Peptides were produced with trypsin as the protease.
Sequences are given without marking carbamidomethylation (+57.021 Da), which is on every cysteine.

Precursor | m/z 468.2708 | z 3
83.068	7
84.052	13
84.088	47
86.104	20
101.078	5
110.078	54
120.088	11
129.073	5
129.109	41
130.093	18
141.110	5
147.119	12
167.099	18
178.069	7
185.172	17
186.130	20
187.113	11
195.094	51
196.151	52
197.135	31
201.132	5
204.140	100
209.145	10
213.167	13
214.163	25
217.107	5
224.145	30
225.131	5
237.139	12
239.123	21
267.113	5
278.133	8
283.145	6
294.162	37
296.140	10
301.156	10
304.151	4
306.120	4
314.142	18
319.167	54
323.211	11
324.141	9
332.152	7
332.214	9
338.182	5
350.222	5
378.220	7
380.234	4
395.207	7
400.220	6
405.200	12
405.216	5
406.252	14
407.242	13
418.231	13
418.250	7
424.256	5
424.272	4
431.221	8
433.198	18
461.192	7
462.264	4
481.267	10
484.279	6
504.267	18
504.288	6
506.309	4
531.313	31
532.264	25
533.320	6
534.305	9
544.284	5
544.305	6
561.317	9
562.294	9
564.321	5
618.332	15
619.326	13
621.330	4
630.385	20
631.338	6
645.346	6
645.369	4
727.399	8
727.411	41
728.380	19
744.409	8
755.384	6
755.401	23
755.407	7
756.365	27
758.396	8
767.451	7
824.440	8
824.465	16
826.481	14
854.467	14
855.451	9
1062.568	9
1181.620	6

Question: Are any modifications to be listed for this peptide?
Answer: None to report.

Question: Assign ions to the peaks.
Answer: 319.167 [y3], 418.231 [y4], 531.313 [y5], 630.385 [y6], 767.451 [y7], 824.465 [y8], 481.267 [y9++], 1062.568 [y10], 301.156 [y3-H2O], 400.220 [y4-H2O], 323.211 [b3-H2O], 424.256 [b4-H2O], 561.317 [b5-H2O], 562.294 [b5-NH3], 618.332 [b6-H2O], 619.326 [b6-NH3], 755.401 [b7-H2O], 756.365 [b7-NH3], 854.467 [b8-H2O], 855.451 [b8-NH3], 484.279 [b9-H2O++], 534.305 [b10-NH3++], 462.264 [parent-H2O+++], 338.182 [int(VTH)], 350.222 [int(HVL)], 395.207 [int(VTHG)], 407.242 [int(GHVL)], 433.198 [int(THGH)]

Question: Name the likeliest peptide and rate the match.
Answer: QLVTHGHVLVDGK
Probability correct: 0.99

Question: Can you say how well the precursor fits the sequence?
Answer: m/z calculated: 468.2649. Resulting error: +12.6 ppm.